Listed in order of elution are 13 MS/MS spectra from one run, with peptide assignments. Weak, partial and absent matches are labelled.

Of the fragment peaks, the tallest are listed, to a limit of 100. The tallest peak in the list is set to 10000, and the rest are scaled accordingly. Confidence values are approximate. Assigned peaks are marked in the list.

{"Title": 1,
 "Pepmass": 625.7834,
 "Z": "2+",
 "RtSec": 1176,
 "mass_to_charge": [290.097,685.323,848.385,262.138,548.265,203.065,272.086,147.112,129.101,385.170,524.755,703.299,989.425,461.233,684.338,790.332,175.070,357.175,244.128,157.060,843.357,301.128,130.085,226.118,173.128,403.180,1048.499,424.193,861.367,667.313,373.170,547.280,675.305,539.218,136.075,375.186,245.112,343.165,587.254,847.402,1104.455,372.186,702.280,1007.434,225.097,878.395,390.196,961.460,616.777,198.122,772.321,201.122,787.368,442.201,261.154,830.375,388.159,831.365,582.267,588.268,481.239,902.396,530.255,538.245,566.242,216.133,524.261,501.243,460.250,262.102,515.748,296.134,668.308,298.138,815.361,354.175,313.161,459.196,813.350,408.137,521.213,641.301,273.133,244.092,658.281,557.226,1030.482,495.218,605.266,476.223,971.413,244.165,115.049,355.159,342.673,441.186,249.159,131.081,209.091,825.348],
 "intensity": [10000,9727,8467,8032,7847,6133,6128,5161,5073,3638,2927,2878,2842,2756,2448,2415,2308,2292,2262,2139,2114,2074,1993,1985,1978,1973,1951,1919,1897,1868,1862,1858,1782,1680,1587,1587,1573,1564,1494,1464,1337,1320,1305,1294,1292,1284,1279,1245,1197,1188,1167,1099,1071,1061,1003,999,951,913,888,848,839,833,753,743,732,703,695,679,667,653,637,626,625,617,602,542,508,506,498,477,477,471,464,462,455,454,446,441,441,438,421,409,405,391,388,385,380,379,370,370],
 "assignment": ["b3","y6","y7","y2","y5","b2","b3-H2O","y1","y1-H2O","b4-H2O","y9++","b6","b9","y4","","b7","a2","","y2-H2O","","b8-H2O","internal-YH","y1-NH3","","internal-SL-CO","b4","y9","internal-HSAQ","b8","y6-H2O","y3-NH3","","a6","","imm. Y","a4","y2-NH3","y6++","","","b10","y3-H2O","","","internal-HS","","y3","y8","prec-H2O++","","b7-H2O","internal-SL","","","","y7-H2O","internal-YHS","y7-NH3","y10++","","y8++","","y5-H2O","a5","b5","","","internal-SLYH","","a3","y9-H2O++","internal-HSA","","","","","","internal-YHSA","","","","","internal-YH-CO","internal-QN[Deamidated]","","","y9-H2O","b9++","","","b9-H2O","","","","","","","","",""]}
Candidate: SDSLYHSAQN[Deamidated]K
Est. probability: 99%
Calculated monoisotopic mass: 1249.5575 Da
Bonds covered: 10 of 10
Source protein: Coproporphyrinogen-III oxidase (Fjoh_2542, A5FGU6)
Residues: 295-305
Stretches of unproven order: none

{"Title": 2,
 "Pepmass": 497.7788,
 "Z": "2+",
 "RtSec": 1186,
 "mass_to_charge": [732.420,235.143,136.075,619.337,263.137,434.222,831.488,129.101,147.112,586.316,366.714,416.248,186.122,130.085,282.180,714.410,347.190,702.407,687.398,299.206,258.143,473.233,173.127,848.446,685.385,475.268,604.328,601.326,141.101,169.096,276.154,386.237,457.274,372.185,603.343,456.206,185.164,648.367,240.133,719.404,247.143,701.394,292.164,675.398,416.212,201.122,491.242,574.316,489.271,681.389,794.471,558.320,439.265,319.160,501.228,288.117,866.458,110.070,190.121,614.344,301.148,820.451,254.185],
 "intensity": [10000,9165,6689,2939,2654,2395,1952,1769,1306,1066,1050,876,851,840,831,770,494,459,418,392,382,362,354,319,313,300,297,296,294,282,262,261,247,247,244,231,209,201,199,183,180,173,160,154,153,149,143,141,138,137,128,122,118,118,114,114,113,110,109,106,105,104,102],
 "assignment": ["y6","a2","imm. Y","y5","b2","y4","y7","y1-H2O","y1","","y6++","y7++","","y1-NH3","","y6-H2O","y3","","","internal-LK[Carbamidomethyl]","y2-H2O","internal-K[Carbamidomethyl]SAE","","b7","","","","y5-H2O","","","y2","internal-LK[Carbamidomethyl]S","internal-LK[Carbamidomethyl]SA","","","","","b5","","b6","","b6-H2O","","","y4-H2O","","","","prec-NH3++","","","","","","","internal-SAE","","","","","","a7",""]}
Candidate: YVLK[Carbamidomethyl]SAEK
Est. probability: 75%
Competing matches: none of these - 25%

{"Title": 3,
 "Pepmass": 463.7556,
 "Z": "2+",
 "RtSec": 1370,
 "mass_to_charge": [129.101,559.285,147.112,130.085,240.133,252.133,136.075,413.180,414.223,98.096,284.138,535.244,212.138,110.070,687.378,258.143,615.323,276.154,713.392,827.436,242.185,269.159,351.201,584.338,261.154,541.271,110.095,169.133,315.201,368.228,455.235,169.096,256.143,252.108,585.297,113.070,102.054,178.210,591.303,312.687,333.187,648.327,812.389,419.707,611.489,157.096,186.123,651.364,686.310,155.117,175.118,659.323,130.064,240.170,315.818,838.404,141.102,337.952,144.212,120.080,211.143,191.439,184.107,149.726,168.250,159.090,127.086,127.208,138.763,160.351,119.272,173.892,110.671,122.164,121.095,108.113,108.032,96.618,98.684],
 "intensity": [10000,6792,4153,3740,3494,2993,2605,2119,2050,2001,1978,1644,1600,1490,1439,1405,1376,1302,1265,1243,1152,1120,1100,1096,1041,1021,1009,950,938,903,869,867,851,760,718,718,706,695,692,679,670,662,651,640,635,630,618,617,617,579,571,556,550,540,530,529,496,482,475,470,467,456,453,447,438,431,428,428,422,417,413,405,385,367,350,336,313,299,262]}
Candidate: not identified

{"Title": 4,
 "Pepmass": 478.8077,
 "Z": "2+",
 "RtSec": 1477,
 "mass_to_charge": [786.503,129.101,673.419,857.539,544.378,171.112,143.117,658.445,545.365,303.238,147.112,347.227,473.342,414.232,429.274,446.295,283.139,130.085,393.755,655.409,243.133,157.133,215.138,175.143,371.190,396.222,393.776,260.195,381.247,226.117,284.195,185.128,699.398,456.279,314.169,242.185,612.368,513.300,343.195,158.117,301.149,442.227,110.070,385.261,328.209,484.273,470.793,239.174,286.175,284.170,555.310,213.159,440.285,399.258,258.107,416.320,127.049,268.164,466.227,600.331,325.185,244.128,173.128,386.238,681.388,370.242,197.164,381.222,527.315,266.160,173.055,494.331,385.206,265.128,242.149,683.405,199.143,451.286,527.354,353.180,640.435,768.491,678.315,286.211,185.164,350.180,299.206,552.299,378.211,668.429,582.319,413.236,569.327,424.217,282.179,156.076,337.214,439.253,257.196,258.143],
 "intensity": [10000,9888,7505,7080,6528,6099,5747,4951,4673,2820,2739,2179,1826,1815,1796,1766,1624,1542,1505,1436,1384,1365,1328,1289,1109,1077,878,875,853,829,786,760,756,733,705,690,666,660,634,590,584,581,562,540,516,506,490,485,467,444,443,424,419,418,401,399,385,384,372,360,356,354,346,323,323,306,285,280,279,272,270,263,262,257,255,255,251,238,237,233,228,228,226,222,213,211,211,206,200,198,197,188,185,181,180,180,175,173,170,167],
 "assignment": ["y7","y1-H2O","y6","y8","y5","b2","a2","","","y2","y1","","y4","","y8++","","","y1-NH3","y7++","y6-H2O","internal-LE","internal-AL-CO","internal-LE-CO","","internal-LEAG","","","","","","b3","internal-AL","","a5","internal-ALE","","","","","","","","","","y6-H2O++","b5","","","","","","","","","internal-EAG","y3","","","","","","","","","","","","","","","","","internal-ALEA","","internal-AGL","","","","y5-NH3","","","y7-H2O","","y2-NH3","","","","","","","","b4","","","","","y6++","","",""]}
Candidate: VALEAGLK[Dimethyl]K
Est. probability: 85%
Competing matches: none of these - 15%
Calculated monoisotopic mass: 955.6066 Da
Bonds covered: 8 of 8
Source protein: Small ribosomal subunit protein uS11 (rpsK, A5FN17)
Residues: 71-79
Stretches of unproven order: none

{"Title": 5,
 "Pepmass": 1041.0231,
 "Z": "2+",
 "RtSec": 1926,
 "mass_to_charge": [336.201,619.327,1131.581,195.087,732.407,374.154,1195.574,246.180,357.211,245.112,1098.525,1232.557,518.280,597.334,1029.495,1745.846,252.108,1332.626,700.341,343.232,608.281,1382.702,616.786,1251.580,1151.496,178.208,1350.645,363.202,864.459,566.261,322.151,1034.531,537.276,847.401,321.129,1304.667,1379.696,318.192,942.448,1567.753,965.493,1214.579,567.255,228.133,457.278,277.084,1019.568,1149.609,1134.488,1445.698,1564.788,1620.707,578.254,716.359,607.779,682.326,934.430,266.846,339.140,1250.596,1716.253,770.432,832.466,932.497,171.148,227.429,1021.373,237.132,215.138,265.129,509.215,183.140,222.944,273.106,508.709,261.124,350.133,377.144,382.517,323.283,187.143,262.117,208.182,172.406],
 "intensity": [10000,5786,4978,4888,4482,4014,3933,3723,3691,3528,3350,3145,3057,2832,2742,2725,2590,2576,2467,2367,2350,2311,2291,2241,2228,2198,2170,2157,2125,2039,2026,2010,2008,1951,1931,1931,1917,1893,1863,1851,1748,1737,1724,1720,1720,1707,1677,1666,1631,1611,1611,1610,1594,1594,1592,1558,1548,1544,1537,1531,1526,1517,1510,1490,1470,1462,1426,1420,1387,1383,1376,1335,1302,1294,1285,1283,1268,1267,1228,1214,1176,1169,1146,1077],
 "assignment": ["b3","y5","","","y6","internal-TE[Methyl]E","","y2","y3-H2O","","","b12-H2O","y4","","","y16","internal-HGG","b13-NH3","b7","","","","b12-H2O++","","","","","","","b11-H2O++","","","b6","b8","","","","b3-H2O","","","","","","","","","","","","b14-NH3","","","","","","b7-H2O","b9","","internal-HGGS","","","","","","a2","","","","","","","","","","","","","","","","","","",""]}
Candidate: VVHGGSYFSNTTVITE[Methyl]EVK
Est. probability: 75%
Competing matches: VVHGGSYFSNTTVITEE[Methyl]VK - 10%
These differ only in where the modification sits.
Source protein: Acetate kinase (ackA, A5FE24)
Residues: 91-109

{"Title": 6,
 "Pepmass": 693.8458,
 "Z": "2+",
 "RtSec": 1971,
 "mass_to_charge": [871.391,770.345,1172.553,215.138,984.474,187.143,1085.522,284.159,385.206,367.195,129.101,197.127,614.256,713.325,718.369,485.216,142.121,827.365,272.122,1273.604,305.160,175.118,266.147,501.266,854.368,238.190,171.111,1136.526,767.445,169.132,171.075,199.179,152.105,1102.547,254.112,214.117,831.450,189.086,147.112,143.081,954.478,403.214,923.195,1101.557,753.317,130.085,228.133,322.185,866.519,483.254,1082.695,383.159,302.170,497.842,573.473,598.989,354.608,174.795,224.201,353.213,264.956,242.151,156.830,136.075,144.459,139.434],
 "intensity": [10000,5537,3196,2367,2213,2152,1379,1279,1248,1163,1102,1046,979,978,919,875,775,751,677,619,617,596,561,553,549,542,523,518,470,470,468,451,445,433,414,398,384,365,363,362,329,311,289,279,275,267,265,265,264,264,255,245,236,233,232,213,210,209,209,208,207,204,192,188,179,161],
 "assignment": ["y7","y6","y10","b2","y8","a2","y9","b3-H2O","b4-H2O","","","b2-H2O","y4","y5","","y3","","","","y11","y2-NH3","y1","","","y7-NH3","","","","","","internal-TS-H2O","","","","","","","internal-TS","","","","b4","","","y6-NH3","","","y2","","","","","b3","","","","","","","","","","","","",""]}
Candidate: LTSTITGVEM[Dioxidation]FR
Est. probability: 90%
Calculated monoisotopic mass: 1385.6861 Da
Bonds covered: 11 of 11
Source protein: Elongation factor Tu (tuf, A5FIJ9)
Residues: 253-264
Stretches of unproven order: none

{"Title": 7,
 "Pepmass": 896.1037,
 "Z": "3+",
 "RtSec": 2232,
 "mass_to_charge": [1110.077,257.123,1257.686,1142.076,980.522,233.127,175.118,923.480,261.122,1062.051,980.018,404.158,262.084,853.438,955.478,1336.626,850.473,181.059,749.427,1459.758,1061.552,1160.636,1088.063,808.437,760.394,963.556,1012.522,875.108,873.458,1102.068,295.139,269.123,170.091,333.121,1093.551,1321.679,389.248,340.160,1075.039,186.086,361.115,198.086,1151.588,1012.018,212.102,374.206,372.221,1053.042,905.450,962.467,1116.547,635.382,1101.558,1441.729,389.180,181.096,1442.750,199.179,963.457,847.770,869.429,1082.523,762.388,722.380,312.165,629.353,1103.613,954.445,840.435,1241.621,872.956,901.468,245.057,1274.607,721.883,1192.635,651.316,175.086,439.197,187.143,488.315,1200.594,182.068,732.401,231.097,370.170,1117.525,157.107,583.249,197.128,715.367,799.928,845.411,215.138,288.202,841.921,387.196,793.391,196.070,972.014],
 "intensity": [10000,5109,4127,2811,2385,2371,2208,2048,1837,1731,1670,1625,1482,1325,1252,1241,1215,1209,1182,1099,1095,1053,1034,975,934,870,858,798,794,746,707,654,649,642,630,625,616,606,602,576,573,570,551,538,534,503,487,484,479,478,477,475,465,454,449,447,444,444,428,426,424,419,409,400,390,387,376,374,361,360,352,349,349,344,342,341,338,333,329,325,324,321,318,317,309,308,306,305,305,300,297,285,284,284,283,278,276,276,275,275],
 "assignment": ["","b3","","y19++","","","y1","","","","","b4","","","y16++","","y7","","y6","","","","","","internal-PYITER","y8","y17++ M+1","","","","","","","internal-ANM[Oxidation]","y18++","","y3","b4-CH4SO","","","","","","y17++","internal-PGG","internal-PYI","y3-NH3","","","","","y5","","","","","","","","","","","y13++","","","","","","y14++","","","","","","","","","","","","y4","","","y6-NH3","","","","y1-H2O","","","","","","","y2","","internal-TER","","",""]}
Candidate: AANM[Oxidation]PYITERWPGGM[Dioxidation]LTNFVTIR
Est. probability: 65%
Competing matches: AANM[Oxidation]PYITERW[Dioxidation]PGGMLTNFVTIR - 20%
These differ only in where the modification sits.
Source protein: Small ribosomal subunit protein uS2 (rpsB, A5FJG9)
Residues: 87-109

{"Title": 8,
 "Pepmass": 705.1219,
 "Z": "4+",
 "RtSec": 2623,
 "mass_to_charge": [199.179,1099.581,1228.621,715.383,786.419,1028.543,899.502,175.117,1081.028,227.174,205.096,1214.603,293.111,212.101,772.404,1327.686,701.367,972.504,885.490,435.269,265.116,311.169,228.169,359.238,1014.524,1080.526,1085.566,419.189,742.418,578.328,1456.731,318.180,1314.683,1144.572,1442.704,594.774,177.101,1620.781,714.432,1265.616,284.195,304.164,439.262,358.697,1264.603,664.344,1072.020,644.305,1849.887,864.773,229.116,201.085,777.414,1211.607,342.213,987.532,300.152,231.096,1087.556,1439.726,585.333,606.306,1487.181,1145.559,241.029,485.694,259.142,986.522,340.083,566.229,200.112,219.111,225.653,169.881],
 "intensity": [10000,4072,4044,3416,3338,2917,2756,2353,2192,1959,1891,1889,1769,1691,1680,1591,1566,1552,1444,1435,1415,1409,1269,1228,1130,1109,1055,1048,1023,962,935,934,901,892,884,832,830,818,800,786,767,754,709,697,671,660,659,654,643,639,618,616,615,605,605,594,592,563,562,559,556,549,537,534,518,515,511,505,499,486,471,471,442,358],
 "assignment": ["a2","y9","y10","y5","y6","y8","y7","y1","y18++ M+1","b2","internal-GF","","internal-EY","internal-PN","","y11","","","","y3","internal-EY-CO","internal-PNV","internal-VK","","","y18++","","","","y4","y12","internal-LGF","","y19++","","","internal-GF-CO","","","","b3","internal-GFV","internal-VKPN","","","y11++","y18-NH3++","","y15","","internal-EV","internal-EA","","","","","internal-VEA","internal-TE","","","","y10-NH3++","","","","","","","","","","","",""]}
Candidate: LLGFVKPNVTEYEVEAELAHE[Methyl]FIR
Est. probability: 80%
Competing matches: none of these - 20%

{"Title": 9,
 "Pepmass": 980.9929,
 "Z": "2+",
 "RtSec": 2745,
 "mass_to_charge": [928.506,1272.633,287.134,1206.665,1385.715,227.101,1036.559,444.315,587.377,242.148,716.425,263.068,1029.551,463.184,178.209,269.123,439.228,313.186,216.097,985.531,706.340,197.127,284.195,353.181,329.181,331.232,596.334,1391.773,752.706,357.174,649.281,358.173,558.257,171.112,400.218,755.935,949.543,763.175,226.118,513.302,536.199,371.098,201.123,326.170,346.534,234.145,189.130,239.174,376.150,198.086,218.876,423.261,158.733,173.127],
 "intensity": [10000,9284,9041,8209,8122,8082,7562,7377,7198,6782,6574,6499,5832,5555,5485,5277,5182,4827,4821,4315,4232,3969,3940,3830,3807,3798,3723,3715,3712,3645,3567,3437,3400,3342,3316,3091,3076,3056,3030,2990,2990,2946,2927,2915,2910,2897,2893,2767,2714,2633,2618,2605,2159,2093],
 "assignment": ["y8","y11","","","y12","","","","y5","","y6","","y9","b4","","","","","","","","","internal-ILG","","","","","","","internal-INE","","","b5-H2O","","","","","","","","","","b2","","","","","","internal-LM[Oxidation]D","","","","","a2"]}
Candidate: SLM[Oxidation]DLINETPDEILGTR[Dimethyl]
Est. probability: 80%
Competing matches: none of these - 20%

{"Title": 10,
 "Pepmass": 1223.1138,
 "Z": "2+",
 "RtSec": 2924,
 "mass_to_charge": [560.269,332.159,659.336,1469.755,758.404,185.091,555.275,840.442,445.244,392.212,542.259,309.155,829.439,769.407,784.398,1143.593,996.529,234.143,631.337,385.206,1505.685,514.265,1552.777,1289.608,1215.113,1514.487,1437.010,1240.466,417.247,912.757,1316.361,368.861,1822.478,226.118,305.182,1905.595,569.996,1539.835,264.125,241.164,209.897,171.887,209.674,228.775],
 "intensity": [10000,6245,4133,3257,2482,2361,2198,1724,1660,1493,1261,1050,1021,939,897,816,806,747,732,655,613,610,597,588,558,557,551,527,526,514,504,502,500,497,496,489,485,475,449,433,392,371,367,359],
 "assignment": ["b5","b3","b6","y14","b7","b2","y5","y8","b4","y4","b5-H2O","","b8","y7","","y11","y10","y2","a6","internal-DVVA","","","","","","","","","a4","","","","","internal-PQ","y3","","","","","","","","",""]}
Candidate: [Delta:H(2)C(2)]-TGFIDVVAM[Oxidation]PQTFGVATIYSASK
Est. probability: 90%
Calculated monoisotopic mass: 2444.2297 Da
Bonds covered: 16 of 22
Source protein: Demethylmenaquinone methyltransferase (menG, A5FJX1)
Residues: 220-242
Stretches of unproven order: T1-G2, P10-T12, G14-V15, T17-I18, S22-K23

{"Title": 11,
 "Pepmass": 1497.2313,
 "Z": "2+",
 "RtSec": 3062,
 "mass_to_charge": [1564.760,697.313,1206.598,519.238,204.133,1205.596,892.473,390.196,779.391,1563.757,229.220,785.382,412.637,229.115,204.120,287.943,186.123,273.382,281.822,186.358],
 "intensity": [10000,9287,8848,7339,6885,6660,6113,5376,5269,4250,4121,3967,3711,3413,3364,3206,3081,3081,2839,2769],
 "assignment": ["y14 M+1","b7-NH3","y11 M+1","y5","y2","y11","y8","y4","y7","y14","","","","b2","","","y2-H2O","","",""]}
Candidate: LDNVSNALINNNFPFNPTDIFIEADGK picked at isotope +1
Est. probability: 90%
Calculated monoisotopic mass: 2991.4614 Da
Bonds covered: 8 of 26
Source protein: Polygalacturonase-like protein Glycoside hydrolase family 28 (Fjoh_4088, A5FCH6)
Residues: 464-490
Stretches of unproven order: L1-D2, N3-F13, P14-N16, P17-D19, F21-I22, A24-D25, G26-K27

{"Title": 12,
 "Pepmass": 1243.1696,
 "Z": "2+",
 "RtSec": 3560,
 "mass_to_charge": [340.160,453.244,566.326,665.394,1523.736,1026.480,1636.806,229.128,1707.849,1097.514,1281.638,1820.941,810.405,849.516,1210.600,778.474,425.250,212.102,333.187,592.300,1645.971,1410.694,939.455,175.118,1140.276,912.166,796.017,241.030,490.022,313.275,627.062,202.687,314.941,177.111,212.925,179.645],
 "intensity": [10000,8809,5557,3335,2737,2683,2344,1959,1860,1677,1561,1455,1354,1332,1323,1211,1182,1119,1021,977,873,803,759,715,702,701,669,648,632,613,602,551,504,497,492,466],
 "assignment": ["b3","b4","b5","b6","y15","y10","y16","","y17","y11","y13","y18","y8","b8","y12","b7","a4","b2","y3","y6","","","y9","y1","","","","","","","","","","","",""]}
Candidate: [Delta:H(2)C(2)]-NAQLLVLAINQALASEAFSTAGTR
Est. probability: 90%
Calculated monoisotopic mass: 2484.3336 Da
Bonds covered: 17 of 23
Source protein: 4Fe-4S ferredoxin, iron-sulfur binding domain protein (Fjoh_1635, A5FJF2)
Residues: 356-379
Stretches of unproven order: N1-A2, N10-Q11, A17-F18, S19-A21, G22-T23

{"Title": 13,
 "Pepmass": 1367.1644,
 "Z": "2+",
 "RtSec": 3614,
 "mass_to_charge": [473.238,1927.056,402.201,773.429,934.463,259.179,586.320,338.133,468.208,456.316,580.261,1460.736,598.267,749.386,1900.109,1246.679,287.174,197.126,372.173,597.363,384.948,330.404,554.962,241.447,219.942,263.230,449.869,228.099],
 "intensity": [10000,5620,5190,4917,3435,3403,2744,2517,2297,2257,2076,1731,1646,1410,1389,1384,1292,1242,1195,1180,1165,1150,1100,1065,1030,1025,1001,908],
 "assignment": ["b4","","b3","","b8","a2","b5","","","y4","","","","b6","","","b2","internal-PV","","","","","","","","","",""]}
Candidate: [Delta:H(2)C(2)]-FIDALYNAYIGSDASM[Oxidation]FEINPVLK
Est. probability: 40%
Competing matches: none of these - 60%

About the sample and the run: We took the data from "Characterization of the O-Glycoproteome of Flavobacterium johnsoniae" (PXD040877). Sample origin: Flavobacterium johnsoniae UW101. Cells fractionated into membrane, soluble and culture fluid; SDS-PAGE, 12 gel bands excised, in-gel trypsin digestion; label-free LC-MS/MS on Orbitrap Fusion Lumos. The sample: strain: UW101; material: soluble fraction; extract: SDS-PAGE gel bands, trypsin digest. enzyme=trypsin. Instrument used: Orbitrap Fusion Lumos.